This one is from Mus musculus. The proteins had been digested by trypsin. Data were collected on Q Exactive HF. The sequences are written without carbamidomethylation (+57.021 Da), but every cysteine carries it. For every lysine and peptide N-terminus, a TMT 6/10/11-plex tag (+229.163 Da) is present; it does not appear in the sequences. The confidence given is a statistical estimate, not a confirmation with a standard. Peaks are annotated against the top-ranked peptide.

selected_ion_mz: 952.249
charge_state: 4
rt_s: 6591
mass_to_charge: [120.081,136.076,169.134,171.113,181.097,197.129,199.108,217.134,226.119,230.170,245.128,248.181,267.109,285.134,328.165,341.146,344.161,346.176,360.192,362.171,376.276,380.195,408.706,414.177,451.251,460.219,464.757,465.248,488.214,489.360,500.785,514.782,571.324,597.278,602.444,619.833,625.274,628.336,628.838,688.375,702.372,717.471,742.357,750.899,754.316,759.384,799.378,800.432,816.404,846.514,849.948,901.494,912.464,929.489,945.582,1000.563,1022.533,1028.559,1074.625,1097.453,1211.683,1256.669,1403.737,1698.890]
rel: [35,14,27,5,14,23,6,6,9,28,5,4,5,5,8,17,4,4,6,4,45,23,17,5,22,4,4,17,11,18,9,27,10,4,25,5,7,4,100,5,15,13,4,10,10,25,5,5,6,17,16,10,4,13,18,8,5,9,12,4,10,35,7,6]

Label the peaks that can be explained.
376.276 (y1), 489.360 (y2), 602.444 (y3), 717.471 (y4), 846.514 (y5), 945.582 (y6), 1074.625 (y7), 1211.683 (y8), 1698.890 (y12), 849.948 (y12++), 1022.533 (y15++), 759.384 (b4), 380.195 (b4++), 816.404 (b5), 408.706 (b5++), 929.489 (b6), 465.248 (b6++), 1028.559 (b7), 514.782 (b7++), 571.324 (b8++), 1256.669 (b9), 628.838 (b9++), 1403.737 (b10), 702.372 (b10++), 750.899 (b11++), 800.432 (b12++), 742.357 (b4-NH3), 799.378 (b5-NH3), 912.464 (b6-NH3), 619.833 (b9-H2O++), 901.494 (a6), 1000.563 (a7), 169.134 (int(PV-CO)), 171.113 (int(GI)), 181.097 (int(PT-H2O)), 197.129 (int(PV)), 199.108 (int(PT)), 217.134 (int(FP-CO)), 226.119 (int(PQ)), 245.128 (int(FP)), 267.109 (int(HE)), 285.134 (int(FH)), 328.165 (int(PTF-H2O)), 341.146 (int(PQD)), 344.161 (int(YPT-H2O)), 346.176 (int(PTF)), 360.192 (int(PVY)), 362.171 (int(YPT)), 414.177 (int(FHE)), 488.214 (int(FPQD)), 625.274 (int(PQDFH)), 754.316 (int(PQDFHE)), 120.081 (imm(F)), 136.076 (imm(Y)), 230.170 (whole tag)

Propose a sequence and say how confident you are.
{"REEDGIVLDFPVYPTFPQDFHEVEDLIK": "almost certain"}

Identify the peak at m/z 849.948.
The annotation at m/z 849.948 is y12++, which stands for the last 12 residues (PQDFHEVEDLIK), charge 2+.